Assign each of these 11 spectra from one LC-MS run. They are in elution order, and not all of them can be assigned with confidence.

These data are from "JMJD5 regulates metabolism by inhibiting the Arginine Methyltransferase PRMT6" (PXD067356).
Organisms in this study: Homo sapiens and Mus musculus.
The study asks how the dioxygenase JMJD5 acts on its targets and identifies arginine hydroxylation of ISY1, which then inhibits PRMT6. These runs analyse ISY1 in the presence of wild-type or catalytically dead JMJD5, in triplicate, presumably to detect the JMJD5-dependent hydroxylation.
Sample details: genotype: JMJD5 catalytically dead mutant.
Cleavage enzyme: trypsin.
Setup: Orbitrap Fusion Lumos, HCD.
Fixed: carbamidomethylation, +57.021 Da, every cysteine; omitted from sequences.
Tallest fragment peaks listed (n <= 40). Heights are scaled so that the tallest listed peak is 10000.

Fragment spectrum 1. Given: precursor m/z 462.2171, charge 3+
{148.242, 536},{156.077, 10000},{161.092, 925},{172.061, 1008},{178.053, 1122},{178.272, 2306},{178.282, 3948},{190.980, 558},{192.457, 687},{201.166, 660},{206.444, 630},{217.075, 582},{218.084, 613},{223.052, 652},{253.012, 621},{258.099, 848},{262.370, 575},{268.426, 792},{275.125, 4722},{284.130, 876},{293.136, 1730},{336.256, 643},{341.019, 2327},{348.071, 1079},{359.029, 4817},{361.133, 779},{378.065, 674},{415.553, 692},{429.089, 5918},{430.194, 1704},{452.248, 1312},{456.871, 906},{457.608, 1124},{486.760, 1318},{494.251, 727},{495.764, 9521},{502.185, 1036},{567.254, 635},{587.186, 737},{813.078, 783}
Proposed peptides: not identified

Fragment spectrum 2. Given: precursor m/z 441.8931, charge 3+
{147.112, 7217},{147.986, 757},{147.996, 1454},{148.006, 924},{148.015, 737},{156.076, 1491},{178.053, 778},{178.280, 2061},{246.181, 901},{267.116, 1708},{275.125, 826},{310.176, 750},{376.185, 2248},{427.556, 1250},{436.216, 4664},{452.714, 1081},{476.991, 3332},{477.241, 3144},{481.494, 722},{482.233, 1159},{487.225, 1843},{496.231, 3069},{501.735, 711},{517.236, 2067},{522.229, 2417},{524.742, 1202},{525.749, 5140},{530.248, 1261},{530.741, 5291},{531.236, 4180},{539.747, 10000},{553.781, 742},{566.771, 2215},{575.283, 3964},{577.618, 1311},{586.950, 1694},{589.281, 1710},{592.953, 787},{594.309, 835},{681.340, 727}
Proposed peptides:
* TLDALSESSSSVK (0.40)
Labelled peaks: 147.112 -> y1 +K | 246.181 -> y2 +V | 594.309 -> y6 | 436.216 -> prec-NH3³⁺

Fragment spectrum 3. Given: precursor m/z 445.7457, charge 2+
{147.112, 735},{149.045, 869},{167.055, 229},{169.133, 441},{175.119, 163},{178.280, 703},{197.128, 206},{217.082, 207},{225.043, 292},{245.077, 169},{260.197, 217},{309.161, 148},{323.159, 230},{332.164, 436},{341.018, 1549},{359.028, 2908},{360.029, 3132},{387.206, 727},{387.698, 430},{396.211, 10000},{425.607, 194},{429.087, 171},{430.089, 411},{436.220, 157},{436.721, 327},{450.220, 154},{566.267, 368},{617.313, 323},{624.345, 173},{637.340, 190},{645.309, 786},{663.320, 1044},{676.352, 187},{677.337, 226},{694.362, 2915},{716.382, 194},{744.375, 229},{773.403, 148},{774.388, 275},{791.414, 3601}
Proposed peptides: unidentified

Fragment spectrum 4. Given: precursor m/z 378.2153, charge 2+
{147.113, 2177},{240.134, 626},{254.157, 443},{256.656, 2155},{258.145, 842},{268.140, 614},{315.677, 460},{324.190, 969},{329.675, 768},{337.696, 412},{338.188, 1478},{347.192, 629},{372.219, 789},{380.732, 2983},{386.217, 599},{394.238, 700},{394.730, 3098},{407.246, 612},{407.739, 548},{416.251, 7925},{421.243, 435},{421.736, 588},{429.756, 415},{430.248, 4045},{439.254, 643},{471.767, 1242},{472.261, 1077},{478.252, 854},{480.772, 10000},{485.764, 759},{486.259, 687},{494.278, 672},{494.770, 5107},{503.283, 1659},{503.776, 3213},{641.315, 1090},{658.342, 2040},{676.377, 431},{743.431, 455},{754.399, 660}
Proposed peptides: no confident match

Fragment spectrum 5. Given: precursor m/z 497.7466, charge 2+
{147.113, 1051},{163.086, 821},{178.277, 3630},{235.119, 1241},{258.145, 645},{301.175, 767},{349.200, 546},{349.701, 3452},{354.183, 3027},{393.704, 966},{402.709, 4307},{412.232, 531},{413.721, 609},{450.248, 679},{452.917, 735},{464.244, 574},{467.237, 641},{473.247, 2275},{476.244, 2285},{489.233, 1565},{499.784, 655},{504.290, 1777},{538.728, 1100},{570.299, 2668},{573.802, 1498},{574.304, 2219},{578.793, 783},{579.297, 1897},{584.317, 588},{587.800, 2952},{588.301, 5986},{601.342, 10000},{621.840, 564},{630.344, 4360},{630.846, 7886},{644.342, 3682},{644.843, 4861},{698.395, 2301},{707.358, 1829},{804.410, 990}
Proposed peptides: unknown

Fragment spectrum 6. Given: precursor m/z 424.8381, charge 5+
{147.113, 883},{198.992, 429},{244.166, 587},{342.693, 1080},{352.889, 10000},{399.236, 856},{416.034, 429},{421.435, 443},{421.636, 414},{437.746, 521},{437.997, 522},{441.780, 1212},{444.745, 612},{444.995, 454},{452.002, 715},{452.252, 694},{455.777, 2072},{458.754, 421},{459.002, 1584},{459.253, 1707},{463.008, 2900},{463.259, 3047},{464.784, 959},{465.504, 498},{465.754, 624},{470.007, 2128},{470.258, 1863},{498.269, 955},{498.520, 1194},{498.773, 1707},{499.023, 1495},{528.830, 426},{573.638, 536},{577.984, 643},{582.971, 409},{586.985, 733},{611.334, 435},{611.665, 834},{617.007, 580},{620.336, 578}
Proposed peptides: none found

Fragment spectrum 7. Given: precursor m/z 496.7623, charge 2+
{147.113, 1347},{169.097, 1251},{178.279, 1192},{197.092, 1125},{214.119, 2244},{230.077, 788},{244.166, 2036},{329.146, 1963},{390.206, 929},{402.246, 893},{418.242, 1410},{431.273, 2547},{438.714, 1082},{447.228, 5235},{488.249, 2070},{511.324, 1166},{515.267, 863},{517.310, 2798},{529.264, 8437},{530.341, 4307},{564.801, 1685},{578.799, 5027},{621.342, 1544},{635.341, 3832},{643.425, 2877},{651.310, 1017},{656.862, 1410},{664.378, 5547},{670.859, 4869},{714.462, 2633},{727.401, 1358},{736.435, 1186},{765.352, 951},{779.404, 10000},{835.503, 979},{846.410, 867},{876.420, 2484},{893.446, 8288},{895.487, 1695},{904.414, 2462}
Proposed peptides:
* VNDLAFWK (0.55)
Labelled peaks: 147.113 -> y1 +K | 664.378 -> y5 | 779.404 -> y6 +D | 390.206 -> y6²⁺ | 893.446 -> y7 +N | 447.228 -> y7²⁺ | 214.119 -> b2 +VN | 329.146 -> b3 +D | 846.410 -> b7 | 876.420 -> y7-NH3 | 438.714 -> y7-NH3²⁺ | 197.092 -> b2-NH3 | 488.249 -> prec-NH3²⁺ | 230.077 -> internal ND

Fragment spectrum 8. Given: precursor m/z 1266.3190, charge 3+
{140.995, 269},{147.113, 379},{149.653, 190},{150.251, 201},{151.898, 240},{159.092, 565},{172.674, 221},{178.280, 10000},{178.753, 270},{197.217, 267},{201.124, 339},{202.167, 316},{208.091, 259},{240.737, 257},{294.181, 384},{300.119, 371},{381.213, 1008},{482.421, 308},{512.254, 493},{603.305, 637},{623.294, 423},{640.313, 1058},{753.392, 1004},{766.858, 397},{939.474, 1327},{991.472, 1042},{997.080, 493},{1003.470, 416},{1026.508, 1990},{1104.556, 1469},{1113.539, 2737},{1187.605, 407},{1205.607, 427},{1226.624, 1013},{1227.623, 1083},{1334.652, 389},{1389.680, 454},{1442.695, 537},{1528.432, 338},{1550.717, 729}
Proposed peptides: unknown

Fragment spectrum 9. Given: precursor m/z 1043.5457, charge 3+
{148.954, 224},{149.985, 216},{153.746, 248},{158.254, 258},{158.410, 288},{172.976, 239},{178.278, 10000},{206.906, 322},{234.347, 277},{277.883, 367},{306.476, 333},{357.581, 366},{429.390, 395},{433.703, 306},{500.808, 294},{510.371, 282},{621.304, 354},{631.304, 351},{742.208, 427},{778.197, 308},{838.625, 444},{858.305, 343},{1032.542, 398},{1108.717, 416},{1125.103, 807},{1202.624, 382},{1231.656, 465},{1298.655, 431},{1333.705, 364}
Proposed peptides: no peptide assigned

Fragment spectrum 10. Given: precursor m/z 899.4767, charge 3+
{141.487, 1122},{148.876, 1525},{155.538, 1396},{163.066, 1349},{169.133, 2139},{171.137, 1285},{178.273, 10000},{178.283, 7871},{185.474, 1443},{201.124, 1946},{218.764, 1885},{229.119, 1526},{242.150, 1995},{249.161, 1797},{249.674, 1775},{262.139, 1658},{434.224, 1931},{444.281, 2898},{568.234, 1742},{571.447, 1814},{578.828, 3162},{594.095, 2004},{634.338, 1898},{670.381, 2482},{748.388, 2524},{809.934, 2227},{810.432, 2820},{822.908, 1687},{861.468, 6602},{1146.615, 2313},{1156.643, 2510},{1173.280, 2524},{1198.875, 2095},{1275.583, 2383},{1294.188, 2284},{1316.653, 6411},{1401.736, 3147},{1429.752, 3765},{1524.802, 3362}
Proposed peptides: no peptide assigned

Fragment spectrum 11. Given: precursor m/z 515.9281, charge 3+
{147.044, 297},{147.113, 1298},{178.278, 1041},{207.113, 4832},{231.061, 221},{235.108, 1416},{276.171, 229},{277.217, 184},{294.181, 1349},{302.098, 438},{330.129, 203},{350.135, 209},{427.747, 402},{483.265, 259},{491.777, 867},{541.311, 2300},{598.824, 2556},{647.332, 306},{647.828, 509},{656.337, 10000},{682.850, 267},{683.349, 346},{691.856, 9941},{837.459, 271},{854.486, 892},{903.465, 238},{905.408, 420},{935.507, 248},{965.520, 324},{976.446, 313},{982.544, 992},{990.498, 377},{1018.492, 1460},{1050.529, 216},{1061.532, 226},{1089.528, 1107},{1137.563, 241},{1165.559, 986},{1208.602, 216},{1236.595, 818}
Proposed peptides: unassigned